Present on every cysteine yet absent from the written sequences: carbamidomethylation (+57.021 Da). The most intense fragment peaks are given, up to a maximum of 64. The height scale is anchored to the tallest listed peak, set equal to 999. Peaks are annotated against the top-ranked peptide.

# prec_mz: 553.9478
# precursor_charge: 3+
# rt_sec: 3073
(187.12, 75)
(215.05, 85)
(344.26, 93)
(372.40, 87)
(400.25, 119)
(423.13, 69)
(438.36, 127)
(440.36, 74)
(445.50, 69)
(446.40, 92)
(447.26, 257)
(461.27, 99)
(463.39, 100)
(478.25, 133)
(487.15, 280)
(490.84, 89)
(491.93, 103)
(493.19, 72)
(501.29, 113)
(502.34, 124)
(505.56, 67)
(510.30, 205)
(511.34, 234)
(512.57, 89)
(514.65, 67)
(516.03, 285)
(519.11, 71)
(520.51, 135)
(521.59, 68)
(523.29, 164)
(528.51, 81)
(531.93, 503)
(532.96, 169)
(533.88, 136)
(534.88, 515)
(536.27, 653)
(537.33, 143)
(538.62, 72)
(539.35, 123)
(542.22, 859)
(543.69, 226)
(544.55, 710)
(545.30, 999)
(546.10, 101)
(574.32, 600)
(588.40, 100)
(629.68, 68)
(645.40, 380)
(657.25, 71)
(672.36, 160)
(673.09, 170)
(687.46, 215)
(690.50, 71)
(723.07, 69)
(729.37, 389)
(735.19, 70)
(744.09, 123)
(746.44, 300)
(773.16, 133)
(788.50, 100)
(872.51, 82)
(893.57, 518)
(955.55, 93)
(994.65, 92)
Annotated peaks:
461.27: y(4)
574.32: y(5)
687.46: y(6)
344.26: y(6)^2
788.50: y(7)
502.34: y(9)^2
400.25: b(3)
657.25: b(5)
872.51: b(7)
487.15: b(8)^2
543.69: b(9)^2
493.19: y(9)-H2O^2
510.30: b(4)-H2O
478.25: b(8)-H2O^2
534.88: b(9)-H2O^2
Proposed peptide: (+43.01)-EARQESQTLIENAK
Probability: 85%
Modified residues: carbamylation on the N-terminus
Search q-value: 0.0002
Protein's organism: Bacillus subtilis

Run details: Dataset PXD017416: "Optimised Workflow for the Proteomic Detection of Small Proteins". Sample organism: Bacillus subtilis subsp. subtilis str. 168. Sample details: strain: 168 trp+; material: cells; extract: Lys-C digest; method: LTQ Orbitrap Elite, CID. Fragment ions were generated by CID. Fragment m/z values are accurate only to about 0.5.